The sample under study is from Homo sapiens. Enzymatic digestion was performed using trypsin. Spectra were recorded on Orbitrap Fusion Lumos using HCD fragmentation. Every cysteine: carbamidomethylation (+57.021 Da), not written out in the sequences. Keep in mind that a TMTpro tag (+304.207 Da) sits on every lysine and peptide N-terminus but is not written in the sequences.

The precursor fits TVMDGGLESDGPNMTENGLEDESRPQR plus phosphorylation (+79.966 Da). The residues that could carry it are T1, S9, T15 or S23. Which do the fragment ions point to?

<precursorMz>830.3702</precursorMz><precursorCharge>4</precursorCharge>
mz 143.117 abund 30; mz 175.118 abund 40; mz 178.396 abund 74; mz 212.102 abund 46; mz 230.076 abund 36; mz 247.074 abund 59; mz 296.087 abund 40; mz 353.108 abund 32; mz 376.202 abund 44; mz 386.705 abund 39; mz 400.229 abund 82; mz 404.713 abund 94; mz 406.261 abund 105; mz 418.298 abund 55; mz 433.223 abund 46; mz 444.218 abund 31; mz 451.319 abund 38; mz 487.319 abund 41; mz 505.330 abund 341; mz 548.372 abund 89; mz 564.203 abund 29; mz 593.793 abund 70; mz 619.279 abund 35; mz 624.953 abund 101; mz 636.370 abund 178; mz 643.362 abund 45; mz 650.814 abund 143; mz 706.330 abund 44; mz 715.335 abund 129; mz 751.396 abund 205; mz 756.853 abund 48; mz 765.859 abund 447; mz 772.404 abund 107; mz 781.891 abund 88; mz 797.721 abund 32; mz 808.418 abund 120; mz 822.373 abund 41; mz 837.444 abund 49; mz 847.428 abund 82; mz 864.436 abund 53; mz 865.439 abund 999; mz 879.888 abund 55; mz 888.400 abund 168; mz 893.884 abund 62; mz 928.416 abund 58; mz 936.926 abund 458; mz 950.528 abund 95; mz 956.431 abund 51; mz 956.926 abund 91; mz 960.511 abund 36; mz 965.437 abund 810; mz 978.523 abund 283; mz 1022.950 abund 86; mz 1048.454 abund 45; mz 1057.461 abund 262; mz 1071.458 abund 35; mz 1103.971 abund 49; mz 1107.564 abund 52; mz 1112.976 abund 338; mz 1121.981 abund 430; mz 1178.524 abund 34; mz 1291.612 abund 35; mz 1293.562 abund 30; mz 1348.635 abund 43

The position is S9, as in TVMDGGLES[+79.9663]DGPNMTENGLEDESRPQR. For y13++ at 765.859, y16++ at 936.926 and y17++ at 965.437, S9 gives a match and placement on T15 gives none. b2 at 505.330, b6 at 865.439 and b7 at 978.523: consistent with S9, not with T1. Ion evidence (y13++ at 765.859, y16++ at 936.926 and y17++ at 965.437) fits S9, not S23.

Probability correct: 99%
Assignments: {"y1": 175.118, "y3": 400.229, "y5": 643.362, "y6": 772.404, "y6++": 386.705, "y7++": 444.218, "y10++": 593.793, "y11++": 650.814, "y12++": 715.335, "y13++": 765.859, "y15++": 888.400, "y16++": 936.926, "y16+++": 624.953, "y17++": 965.437, "y18++": 1022.950, "b1": 406.261, "b2": 505.330, "b3": 636.370, "b4": 751.396, "b5": 808.418, "b6": 865.439, "b7": 978.523, "b8": 1107.564, "y12-H2O++": 706.330, "y13-H2O++": 756.853, "y14-H2O++": 822.373, "y15-NH3++": 879.888, "y16-NH3++": 928.416, "y17-H2O++": 956.431, "y17-NH3++": 956.926, "y19-H3PO4++": 1057.461, "y20-H3PO4++": 1121.981, "y21-H3PO4++": 1178.524, "b2-H2O": 487.319, "b6-H2O": 847.428, "b7-H2O": 960.511, "b10-H3PO4": 1291.612, "b11-H3PO4": 1348.635, "a6": 837.444, "a7": 950.528, "internal PN": 212.102, "internal DGG": 230.076, "internal MD": 247.074}